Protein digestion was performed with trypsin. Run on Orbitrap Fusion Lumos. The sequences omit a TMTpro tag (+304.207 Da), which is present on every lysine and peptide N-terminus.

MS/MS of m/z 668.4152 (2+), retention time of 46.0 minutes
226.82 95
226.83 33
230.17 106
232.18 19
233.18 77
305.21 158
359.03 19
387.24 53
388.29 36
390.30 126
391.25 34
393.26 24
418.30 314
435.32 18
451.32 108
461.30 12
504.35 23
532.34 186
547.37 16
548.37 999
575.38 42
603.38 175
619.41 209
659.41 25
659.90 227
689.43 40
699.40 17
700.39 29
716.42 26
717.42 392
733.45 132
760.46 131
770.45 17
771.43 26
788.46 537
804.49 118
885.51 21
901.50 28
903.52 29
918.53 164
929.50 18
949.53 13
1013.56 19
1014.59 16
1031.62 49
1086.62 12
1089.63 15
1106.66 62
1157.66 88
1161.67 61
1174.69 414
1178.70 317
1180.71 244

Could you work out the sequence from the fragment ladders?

Neutral precursor mass: 1334.816 Da, from m/z 668.4152 at charge 2+.

y series (read from the C-terminus; start 19.018, water plus a proton):
y1 451.32: +432.30 = K(+304.21)
y2 548.37: +97.05 = P
y3 619.41: +71.04 = A
y4 733.45: +114.04 = N
y5 804.49: +71.04 = A
y6 918.53: +114.04 = N
Intact peptide (MH+) less the final y ion: 417.29 = L/I with the terminal +304.21

b series | from N-terminus | start H+ (1.007):
b1 418.30: +417.29 = L/I with the terminal +304.21
b2 532.34: +114.04 = N
b3 603.38: +71.04 = A
b4 717.42: +114.04 = N
b5 788.46: +71.04 = A
b6 885.51: +97.05 = P
From the end of the b ladder to the whole peptide (MH+, less water): 432.30 = K(+304.21)

The spectrum matches LNANAPK, whose calculated mass is 1334.817 Da. The masses do not tell L from I, so that choice is not read from the ladders.

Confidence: 99%
Peak assignments:
ion	m/z
y1	451.32
y2	548.37
y3	619.41
y4	733.45
y5	804.49
y6	918.53
b1	418.30
b2	532.34
b3	603.38
b4	717.42
b5	788.46
b6	885.51
y4-17	716.42
y6-17	901.50
b4-17	700.39
b5-18	770.45
b5-17	771.43
a1	390.30
a2	504.35
a3	575.38
a4	689.43
a5	760.46
precursor-18^2	659.41
precursor-17^2	659.90
whole tag	305.21